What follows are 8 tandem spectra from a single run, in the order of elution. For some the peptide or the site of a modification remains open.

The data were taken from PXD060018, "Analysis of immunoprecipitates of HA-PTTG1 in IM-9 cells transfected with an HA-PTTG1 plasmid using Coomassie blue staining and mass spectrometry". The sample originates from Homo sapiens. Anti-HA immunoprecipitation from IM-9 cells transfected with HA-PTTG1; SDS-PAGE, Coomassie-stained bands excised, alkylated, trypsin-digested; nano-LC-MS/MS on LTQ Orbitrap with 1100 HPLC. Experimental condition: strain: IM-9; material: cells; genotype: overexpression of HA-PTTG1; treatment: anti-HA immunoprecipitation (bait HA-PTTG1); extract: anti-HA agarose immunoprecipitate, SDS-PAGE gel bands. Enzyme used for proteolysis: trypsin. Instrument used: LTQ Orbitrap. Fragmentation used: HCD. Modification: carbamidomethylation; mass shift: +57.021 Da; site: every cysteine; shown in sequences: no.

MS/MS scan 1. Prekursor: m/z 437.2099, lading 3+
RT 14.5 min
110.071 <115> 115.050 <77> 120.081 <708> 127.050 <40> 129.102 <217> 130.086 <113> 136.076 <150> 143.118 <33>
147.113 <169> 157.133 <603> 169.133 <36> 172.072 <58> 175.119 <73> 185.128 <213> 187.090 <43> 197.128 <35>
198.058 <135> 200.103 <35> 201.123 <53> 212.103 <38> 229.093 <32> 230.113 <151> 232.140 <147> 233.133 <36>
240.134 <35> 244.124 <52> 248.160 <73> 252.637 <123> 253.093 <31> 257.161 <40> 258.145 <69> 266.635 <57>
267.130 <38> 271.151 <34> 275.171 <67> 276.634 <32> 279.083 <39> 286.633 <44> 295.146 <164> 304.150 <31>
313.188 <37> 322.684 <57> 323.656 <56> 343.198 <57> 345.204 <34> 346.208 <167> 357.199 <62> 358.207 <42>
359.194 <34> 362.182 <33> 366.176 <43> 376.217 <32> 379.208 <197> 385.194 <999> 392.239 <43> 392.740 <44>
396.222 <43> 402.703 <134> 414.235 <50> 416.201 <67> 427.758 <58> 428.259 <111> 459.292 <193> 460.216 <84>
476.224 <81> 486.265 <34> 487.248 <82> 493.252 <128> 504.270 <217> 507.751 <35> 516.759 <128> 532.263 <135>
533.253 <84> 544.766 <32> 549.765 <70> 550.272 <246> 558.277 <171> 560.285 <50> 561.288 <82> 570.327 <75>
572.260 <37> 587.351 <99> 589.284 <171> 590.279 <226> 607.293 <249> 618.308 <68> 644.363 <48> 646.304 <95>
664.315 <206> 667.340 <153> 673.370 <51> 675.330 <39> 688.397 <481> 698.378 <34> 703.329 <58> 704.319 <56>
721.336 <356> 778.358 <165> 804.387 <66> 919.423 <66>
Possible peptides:
- GGFNRGGGGGGFNR: 0.98
Fragment ions: b2+ = 115.05, Imm-F = 120.08, int. GGG = 172.07, y1+ = 175.12, int. GGGG = 229.09, b5++ = 266.64, y5-NH3++ = 267.13, y2-H2O+ = 271.15, b6-NH3++ = 286.63, b6++ = 295.15, y6++ = 304.15, b7++ = 323.66, int. NRGG = 385.19, y4-NH3+ = 476.22, y4+ = 493.25, a5+ = 504.27, b5+ = 532.26, y5+ = 550.27, a6+ = 561.29, b6-NH3+ = 572.26, b6+ = 589.28, y6+ = 607.29, a7+ = 618.31, b7+ = 646.30, y7+ = 664.32, a8+ = 675.33, b8+ = 703.33, y8+ = 721.34, y9+ = 778.36
Probable co-eluting peptide: ALTQIAQK, 2+, precursor 436.76. Ions: y1+ = 147.11, b2+ = 185.13, y2+ = 275.17, y3+ = 346.21, b4+ = 414.24, y4+ = 459.29, y5+ = 587.35, y6+ = 688.40

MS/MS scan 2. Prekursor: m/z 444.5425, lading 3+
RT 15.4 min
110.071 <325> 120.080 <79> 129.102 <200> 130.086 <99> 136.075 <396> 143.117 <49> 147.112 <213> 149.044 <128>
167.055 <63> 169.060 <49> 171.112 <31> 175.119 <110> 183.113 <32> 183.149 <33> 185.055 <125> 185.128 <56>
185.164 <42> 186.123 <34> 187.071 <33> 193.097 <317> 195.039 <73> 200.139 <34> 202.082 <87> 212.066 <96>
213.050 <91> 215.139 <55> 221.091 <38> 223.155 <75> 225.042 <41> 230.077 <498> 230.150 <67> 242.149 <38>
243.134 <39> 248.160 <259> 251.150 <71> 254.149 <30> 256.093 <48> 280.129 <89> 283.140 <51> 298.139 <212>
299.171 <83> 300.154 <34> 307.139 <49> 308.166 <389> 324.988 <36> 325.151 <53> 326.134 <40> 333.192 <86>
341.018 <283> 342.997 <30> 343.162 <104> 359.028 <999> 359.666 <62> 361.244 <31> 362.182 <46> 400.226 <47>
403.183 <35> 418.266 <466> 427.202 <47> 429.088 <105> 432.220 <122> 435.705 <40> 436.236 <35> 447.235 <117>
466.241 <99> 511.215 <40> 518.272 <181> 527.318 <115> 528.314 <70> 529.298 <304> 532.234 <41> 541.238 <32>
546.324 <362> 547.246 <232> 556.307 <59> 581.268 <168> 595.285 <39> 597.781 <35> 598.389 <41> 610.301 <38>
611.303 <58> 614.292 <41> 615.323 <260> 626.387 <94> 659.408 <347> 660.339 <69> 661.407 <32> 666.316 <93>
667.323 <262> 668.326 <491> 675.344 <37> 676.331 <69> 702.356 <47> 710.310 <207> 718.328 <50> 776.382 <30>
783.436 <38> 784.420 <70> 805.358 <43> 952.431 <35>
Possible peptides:
- HLEFSHDQYR: 0.90
Fragment ions: Imm-H = 110.07, Imm-F = 120.08, Imm-Y = 136.08, y1+ = 175.12, a2+ = 223.16, b2+ = 251.15, y5++ = 359.67, b3-H2O+ = 362.18, y6++ = 403.18, y3+ = 466.24, y8-H2O++ = 532.23, y8++ = 541.24, y4+ = 581.27, y9++ = 597.78, b5+ = 614.29, y5+ = 718.33, y6+ = 805.36, y7+ = 952.43
Probable co-eluting peptide: EGSPANWK, 2+, precursor 444.71. Ions: y1+ = 147.11, b2+ = 187.07, y2+ = 333.19, y3+ = 447.24, y4+ = 518.27, y5+ = 615.32, y6+ = 702.36

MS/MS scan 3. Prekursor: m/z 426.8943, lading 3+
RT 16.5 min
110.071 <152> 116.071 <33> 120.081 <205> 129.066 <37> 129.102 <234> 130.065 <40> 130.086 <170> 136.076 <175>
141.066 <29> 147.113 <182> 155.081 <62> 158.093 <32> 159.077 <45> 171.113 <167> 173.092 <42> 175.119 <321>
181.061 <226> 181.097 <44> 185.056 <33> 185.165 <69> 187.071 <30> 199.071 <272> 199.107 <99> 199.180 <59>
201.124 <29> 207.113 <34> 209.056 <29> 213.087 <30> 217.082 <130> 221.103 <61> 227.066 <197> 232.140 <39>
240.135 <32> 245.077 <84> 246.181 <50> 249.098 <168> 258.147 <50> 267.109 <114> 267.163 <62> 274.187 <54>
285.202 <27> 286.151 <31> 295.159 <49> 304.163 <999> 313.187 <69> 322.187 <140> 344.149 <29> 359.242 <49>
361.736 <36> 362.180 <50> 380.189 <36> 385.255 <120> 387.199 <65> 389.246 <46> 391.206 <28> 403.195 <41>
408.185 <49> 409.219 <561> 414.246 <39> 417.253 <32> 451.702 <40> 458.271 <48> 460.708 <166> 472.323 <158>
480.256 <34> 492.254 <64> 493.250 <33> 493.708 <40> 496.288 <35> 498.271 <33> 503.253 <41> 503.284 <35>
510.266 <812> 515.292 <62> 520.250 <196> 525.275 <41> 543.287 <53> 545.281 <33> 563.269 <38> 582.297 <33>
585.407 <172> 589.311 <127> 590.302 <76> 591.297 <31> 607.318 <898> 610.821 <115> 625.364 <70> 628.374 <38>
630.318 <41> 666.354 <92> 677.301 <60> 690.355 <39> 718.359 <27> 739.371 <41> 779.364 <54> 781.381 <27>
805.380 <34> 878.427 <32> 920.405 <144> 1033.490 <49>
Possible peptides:
- RKEFEDDLVK: 0.90
Fragment ions: Imm-F = 120.08, y1-H2O+ = 129.10, y1-NH3+ = 130.09, y1+ = 147.11, y2+ = 246.18, b2+ = 285.20, y5++ = 295.16, b6++ = 403.20, b3+ = 414.25, b7-H2O++ = 451.70, b7++ = 460.71, y5+ = 589.31, b5+ = 690.36, y6+ = 718.36, b6+ = 805.38, b7+ = 920.41, b8+ = 1033.49
Probable co-eluting peptide: EHLLLAR, 2+, precursor 426.26. Ions: y1+ = 175.12, b2+ = 267.11, y3+ = 359.24, b3+ = 380.19, y4+ = 472.32, y5+ = 585.41

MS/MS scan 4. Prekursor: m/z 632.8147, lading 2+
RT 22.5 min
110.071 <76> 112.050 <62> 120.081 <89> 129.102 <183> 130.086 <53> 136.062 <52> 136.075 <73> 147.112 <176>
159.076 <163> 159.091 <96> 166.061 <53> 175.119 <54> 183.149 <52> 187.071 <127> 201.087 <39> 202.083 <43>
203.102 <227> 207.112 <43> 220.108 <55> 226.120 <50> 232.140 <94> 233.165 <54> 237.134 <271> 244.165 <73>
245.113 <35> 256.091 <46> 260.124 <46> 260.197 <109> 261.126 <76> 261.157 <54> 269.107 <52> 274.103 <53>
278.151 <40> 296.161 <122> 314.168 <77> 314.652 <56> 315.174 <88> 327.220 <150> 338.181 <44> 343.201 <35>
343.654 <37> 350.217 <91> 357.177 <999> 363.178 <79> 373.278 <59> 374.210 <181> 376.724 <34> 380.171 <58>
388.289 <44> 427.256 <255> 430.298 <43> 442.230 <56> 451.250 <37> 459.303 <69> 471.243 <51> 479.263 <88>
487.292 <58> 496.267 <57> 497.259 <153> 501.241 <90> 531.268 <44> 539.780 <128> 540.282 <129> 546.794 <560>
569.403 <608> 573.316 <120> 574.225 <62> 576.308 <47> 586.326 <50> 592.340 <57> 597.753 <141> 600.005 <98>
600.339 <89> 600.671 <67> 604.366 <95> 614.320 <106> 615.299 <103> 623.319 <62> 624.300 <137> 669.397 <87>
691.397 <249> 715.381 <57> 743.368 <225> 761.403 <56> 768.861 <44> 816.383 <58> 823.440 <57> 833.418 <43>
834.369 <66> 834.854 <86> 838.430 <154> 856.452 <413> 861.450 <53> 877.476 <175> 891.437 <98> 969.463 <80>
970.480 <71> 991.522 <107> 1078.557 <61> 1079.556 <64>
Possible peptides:
- DASNWSTDKLK: 0.99
Fragment ions: y1-H2O+ = 129.10, y1-NH3+ = 130.09, y1+ = 147.11, a2+ = 159.08, Imm-W = 159.09, b2+ = 187.07, b3-H2O+ = 256.09, y2+ = 260.20, b3+ = 274.10, y3+ = 388.29, y8++ = 496.27, y9-NH3++ = 531.27, y9++ = 539.78, y9++ isotope = 540.28, b5+ = 574.23, y5+ = 604.37, parent-NH3++ = 624.30, y6+ = 691.40, y7+ = 877.48, y8+ = 991.52, y9+ = 1078.56, y9+ isotope = 1079.56

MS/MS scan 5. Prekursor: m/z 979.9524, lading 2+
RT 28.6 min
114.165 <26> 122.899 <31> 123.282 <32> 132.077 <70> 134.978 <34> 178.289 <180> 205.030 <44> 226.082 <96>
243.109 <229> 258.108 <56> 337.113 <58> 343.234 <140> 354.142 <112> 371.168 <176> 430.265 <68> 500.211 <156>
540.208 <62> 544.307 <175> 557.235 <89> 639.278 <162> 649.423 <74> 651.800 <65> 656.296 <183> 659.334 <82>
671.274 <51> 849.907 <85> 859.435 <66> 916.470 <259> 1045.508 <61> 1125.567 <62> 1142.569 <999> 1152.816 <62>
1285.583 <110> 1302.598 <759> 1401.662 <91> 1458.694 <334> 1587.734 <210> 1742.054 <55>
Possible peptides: no confident match

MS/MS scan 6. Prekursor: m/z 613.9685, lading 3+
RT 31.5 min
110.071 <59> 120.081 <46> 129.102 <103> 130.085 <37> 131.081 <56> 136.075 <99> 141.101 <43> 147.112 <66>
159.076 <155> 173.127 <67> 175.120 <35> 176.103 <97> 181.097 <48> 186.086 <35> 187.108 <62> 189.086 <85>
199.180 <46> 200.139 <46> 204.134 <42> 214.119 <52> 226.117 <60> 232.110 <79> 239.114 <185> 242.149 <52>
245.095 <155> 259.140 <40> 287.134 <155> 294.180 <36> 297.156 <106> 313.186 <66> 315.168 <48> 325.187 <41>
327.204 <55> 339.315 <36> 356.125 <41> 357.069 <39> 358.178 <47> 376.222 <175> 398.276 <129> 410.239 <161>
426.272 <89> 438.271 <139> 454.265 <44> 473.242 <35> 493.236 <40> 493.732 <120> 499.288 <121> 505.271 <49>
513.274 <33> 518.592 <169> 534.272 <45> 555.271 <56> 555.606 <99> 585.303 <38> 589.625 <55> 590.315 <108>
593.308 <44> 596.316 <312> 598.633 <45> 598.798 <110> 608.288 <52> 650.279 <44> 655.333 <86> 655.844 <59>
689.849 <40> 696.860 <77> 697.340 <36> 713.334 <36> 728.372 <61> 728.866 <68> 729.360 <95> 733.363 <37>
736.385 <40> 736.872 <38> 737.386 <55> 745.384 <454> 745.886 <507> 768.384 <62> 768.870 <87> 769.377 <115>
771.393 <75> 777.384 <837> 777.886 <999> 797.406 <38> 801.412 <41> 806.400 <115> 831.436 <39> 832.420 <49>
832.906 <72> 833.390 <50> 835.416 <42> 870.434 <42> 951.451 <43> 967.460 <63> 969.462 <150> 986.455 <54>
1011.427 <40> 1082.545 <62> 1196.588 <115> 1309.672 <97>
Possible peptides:
- TGQPM(+15.99)INLYTDRETGK: 0.99
Fragment ions: y1-H2O+ = 129.10, y1-NH3+ = 130.09, a2+ = 131.08, Imm-Y = 136.08, y1+ = 147.11, b2+ = 159.08, y2-NH3+ = 187.11, y2+ = 204.13, a3+ = 259.14, b3+ = 287.13, int. PM(+15.99)I = 358.18, y13+++ = 518.59, int. PM(+15.99)INL = 585.30, y10++ = 598.80, parent-NH3+++ = 608.29, y11++ = 655.33, y13-CH4SO++ = 745.38, y13-CH4SO++ isotope = 745.89, y13-H2O++ = 768.38, y13-NH3++ = 768.87, y13-NH3++ isotope = 769.38, y13++ = 777.38, y13++ isotope = 777.89, y7+ = 806.40, y14-NH3++ = 832.91, y8-H2O+ = 951.45, y8+ = 969.46, y9+ = 1082.55, y10+ = 1196.59, y11+ = 1309.67

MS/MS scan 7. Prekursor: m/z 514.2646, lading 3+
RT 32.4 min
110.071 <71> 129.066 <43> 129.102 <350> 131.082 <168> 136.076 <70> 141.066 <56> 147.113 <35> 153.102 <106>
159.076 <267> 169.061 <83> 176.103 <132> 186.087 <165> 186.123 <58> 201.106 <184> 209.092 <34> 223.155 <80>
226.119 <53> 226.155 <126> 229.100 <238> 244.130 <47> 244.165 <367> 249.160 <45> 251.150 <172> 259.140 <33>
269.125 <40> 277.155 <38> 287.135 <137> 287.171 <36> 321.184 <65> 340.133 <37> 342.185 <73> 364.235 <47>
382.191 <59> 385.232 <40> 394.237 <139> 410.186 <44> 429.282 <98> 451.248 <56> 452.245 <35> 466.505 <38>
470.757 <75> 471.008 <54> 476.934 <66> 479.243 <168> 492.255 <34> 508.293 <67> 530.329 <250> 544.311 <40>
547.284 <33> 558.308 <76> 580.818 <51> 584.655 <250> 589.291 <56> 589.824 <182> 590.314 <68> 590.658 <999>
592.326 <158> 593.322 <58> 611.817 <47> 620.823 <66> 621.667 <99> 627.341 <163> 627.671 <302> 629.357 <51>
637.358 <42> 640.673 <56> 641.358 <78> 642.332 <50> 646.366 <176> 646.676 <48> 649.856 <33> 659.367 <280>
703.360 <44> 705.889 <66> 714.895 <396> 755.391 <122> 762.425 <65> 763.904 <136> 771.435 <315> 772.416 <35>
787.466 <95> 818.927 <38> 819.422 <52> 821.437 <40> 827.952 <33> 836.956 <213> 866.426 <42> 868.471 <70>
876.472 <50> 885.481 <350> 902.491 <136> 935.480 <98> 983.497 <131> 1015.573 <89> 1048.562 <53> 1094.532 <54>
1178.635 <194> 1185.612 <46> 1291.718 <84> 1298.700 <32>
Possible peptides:
- KDGTRIVDHADGTR: 0.90
Fragment ions: Imm-H = 110.07, b2-H2O+ = 226.12, b2+ = 244.13, y2-NH3+ = 259.14, y9++ = 492.26, b10++ = 547.28, b5+ = 558.31, y11-H2O++ = 611.82, y11++ = 620.82, b8+ = 885.48, y9+ = 983.50
Probable co-eluting peptide: TGQPMIHIYLDKETGKPK, 4+, precursor 514.78. Ions: y1+ = 147.11, b2+ = 159.08, y2+ = 244.17, b3+ = 287.14, y4+ = 429.28, y5+ = 530.33, y7+ = 787.47, y8+ = 902.49

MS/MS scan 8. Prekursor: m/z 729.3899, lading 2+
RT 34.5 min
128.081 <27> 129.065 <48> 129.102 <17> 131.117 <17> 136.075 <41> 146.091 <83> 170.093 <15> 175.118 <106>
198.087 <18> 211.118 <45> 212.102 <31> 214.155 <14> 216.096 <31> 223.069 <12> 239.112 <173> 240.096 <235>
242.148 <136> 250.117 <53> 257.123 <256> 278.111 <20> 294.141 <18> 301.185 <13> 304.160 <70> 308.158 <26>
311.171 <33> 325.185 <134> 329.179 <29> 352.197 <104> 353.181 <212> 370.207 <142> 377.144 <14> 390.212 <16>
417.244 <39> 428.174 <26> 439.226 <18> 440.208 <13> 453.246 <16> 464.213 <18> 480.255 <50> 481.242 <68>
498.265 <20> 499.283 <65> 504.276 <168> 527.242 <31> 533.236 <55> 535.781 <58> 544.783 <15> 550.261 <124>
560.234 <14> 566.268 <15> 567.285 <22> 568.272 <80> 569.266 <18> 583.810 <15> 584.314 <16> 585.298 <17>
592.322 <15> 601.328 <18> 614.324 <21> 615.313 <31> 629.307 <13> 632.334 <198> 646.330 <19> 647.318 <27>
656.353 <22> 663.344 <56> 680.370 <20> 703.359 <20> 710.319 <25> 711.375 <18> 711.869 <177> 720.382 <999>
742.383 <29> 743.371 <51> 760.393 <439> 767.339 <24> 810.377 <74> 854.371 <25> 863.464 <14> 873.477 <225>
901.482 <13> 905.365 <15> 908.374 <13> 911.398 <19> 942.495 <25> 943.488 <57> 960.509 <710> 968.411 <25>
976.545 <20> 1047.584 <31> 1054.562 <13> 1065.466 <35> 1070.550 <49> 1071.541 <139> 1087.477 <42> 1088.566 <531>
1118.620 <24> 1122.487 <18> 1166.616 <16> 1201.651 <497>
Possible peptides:
- QQIQSIQQSIER: 0.99
Fragment ions: y1+ = 175.12, int. QS-H2O = 198.09, int. QI-CO = 214.16, int. QS = 216.10, b2-H2O+ = 239.11, b2-NH3+ = 240.10, int. QI = 242.15, b2+ = 257.12, y2+ = 304.16, int. IQS-H2O = 311.17, int. IQS = 329.18, b3-H2O+ = 352.20, b3-NH3+ = 353.18, b3+ = 370.21, y3+ = 417.24, b4-H2O+ = 480.26, b4-NH3+ = 481.24, b4+ = 498.27, y4+ = 504.28, y9-H2O++ = 535.78, y9++ = 544.78, b5-H2O+ = 567.29, b5-NH3+ = 568.27, b5+ = 585.30, y10-H2O++ = 592.32, y10++ = 601.33, y5-H2O+ = 614.32, y5-NH3+ = 615.31, y5+ = 632.33, y11-H2O++ = 656.35, b6-H2O+ = 680.37, parent-H2O++ = 720.38, y6-H2O+ = 742.38, y6-NH3+ = 743.37, y6+ = 760.39, y7+ = 873.48, y8-H2O+ = 942.50, y8-NH3+ = 943.49, y8+ = 960.51, y9-H2O+ = 1070.55, y9-NH3+ = 1071.54, y9+ = 1088.57, y10+ = 1201.65